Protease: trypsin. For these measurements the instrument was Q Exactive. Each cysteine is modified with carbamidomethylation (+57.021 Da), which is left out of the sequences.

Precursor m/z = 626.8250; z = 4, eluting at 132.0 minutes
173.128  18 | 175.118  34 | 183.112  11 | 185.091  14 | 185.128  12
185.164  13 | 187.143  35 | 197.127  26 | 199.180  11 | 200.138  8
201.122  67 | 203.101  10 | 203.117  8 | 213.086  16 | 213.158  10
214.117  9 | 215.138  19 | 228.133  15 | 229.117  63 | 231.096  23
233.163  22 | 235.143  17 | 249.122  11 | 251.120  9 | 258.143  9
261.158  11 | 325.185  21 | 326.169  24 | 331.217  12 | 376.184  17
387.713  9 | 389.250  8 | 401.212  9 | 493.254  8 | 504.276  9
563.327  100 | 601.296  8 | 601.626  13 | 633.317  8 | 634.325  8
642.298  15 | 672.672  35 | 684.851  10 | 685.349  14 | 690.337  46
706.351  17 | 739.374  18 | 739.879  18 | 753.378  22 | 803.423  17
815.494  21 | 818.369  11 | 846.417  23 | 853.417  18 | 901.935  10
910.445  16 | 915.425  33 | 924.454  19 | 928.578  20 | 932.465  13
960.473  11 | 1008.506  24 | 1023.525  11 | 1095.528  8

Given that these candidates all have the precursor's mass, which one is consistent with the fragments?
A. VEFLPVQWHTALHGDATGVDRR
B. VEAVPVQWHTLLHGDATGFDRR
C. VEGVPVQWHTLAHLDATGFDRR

VEFLPVQWHTALHGDATGVDRR, listed as A.

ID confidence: near certain
Ion assignments: y1 = 175.118 | a2 = 201.122 | b2 = 229.117 | TGV internal = 258.143 | PVQ internal = 325.185 | y2 = 331.217 | b3 = 376.184 | y7 2+ = 387.713 | b16 3+ = 601.296 | b16 3+ isotope = 601.626 | y12 2+ = 634.325 | y18 3+ = 672.672 | y13 2+ = 684.851 | y13 2+ isotope = 685.349 | y14 2+ = 753.378 | y15 2+ = 846.417 | y16-NH3 2+ = 901.935 | y16 2+ = 910.445 | y18 2+ = 1008.506